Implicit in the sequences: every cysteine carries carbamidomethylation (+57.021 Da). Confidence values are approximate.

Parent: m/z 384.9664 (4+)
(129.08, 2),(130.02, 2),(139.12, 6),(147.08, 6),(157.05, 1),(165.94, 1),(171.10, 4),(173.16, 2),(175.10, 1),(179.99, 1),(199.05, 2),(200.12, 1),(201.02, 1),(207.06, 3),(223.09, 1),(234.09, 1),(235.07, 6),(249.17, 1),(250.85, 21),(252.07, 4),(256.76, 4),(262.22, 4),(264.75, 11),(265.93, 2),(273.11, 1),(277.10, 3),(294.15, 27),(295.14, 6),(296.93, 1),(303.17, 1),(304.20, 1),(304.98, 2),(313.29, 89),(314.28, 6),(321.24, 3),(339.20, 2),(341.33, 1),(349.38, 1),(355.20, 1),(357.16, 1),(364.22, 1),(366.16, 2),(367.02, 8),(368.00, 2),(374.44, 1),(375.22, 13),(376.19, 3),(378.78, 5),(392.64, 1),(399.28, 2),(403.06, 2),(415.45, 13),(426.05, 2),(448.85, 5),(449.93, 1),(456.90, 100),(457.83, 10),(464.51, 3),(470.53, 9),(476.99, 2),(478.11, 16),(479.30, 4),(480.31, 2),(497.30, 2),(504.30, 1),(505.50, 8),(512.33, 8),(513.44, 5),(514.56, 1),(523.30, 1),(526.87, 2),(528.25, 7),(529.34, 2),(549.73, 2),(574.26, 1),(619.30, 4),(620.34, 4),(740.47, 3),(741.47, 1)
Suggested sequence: RHPHLGVDLHIDK, very strong, 99%
Modified residues: none
Chemical formula: C68H109N23O18
Calculated monoisotopic mass: 1535.8321 Da
Bonds covered: 9 of 12
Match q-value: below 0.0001
Species: Cutibacterium granulosum
Order not shown by the fragments: R1-H2, P3-H4, G6-V7
Fragment ions: [(147.08, "y(1)"), (262.22, "y(2)"), (375.22, "y(3)"), (512.33, "y(4)"), (313.29, "y(5)²⁺"), (740.47, "y(6)"), (448.85, "y(8)²⁺"), (415.45, "y(11)³⁺"), (294.15, "b(2)"), (528.25, "b(4)"), (264.75, "b(4)²⁺"), (456.90, "b(8)²⁺"), (277.10, "b(2)-NH3"), (376.19, "y(3) isotope"), (529.34, "b(4) isotope"), (741.47, "y(6) isotope")]

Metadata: Source species: Cutibacterium granulosum DSM 20700. Cleavage enzyme: trypsin. Fragmentation: CID; instrument: Orbitrap Fusion Lumos. Expect fragment mass errors of up to 0.5 m/z.